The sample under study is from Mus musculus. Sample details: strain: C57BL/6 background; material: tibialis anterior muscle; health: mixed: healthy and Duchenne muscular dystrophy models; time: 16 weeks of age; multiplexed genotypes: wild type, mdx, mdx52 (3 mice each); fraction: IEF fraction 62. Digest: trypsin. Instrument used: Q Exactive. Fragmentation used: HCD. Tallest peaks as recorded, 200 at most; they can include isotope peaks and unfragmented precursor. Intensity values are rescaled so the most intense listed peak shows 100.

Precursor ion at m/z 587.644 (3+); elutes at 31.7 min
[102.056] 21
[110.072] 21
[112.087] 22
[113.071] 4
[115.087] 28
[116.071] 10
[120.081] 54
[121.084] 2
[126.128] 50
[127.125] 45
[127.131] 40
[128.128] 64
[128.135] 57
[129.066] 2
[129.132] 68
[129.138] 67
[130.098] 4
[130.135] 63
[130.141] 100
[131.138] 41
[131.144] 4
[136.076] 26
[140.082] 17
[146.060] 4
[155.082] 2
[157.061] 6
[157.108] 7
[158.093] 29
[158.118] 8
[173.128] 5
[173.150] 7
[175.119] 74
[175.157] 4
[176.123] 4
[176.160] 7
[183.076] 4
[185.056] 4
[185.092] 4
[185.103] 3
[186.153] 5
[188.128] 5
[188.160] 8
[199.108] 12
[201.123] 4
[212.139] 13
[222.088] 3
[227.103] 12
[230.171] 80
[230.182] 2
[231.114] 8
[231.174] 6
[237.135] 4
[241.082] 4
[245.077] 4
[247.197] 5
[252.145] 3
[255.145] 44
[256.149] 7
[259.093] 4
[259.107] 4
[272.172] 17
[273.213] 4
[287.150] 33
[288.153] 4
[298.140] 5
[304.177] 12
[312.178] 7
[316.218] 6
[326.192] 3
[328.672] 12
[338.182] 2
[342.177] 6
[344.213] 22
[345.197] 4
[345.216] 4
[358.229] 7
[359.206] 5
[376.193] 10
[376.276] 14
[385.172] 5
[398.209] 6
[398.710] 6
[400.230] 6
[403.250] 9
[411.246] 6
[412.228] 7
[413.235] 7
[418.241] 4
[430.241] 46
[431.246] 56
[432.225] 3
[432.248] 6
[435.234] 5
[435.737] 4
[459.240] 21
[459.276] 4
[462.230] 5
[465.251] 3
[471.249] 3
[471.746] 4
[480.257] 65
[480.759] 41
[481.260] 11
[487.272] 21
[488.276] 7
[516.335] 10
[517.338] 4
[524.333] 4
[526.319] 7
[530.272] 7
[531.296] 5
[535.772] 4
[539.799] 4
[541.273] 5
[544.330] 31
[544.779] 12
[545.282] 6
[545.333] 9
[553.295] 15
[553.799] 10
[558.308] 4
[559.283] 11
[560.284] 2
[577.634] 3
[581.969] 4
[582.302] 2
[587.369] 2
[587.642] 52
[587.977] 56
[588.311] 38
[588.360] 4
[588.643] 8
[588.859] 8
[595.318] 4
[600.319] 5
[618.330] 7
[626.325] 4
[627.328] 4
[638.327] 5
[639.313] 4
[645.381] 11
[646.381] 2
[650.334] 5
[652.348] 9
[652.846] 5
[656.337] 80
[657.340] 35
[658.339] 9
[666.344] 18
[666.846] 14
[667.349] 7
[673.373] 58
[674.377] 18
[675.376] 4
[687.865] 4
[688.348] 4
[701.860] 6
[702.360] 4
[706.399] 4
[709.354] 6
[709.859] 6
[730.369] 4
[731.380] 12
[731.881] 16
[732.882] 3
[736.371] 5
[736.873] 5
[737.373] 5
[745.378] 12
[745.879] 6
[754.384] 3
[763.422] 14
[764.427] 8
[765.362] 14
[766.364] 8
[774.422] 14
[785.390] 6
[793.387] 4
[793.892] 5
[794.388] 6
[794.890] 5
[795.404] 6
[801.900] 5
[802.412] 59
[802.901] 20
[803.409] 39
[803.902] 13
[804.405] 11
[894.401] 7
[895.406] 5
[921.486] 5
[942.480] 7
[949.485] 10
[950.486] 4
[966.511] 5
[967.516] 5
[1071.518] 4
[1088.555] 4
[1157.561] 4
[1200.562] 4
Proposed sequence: (tmt)-NSLEEFRPEASPR
Match confidence: 99%
Formula: C73[13C]4H122N21[15N]O25; Matched intensity: 76%; Bond coverage: 12 of 12; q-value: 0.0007; Protein's organism: Mus musculus; Observed mass: 1759.910 Da; Stretches of unproven order: none
Peak identities: 175.119 y1, 272.172 y2, 359.206 y3, 430.241 y4, 559.283 y5, 656.337 y6, 328.672 y6²⁺, 480.257 y8²⁺, 1088.555 y9, 544.779 y9²⁺, 709.354 y12²⁺, 344.213 b1, 431.246 b2, 544.330 b3, 673.373 b4, 802.412 b5, 949.485 b6, 553.295 b7²⁺, 666.344 b9²⁺, 701.860 b10²⁺, 745.378 b11²⁺, 157.108 y1-H2O, 158.093 y1-NH3, 255.145 y2-NH3, 342.177 y3-NH3, 412.228 y4-H2O, 541.273 y5-H2O, 638.327 y6-H2O, 639.313 y6-NH3, 795.404 y7-NH3, 398.209 y7-NH3²⁺, 942.480 y8-NH3, 471.249 y8-H2O²⁺, 471.746 y8-NH3²⁺, 1071.518 y9-NH3, 535.772 y9-H2O²⁺, 1200.562 y10-NH3, 526.319 b3-H2O, 785.390 b5-NH3, 736.371 b11-H2O²⁺, 316.218 a1, 403.250 a2, 516.335 a3, 645.381 a4, 774.422 a5, 921.486 a6, 581.969 precursor-NH3³⁺, 587.642 precursor³⁺, 173.128 int. SL-CO, 185.092 int. SP, 199.108 int. PE-CO, 201.123 int. SL, 227.103 int. PE, 241.082 int. EE-H2O, 259.093 int. EE, 298.140 int. PEA, 304.177 int. FR, 385.172 int. PEAS, 530.272 int. EFRP, 102.056 E immonium, 112.087 R-NH3 immonium, 120.081 F immonium, 230.171 whole tag, 126.128 reporter, 127.125 reporter, 127.131 reporter, 128.128 reporter, 128.135 reporter, 129.132 reporter, 129.138 reporter, 130.135 reporter, 130.141 reporter, 131.138 reporter, 131.144 reporter, 121.084 F immonium isotope, 176.123 y1 isotope, 231.174 whole tag isotope, 256.149 y2-NH3 isotope, 345.216 b1 isotope, 398.710 y7-NH3²⁺ isotope, 432.248 b2 isotope, 480.759 y8²⁺ isotope, 481.260 y8²⁺ 2nd isotope, 517.338 a3 isotope, 545.282 y9²⁺ isotope, 545.333 b3 isotope, 553.799 b7²⁺ isotope, 560.284 y5 isotope, 582.302 precursor-NH3³⁺ isotope, 587.977 precursor³⁺ isotope, 588.311 precursor³⁺ 2nd isotope, 588.643 precursor³⁺ 3rd isotope, 646.381 a4 isotope, 657.340 y6 isotope, 658.339 y6 2nd isotope, 666.846 b9²⁺ isotope, 667.349 b9²⁺ 2nd isotope, 674.377 b4 isotope, 675.376 b4 2nd isotope, 702.360 b10²⁺ isotope, 709.859 y12²⁺ isotope, 736.873 b11-H2O²⁺ isotope, 737.373 b11-H2O²⁺ 2nd isotope, 745.879 b11²⁺ isotope, 803.409 b5 isotope, 804.405 b5 2nd isotope, 950.486 b6 isotope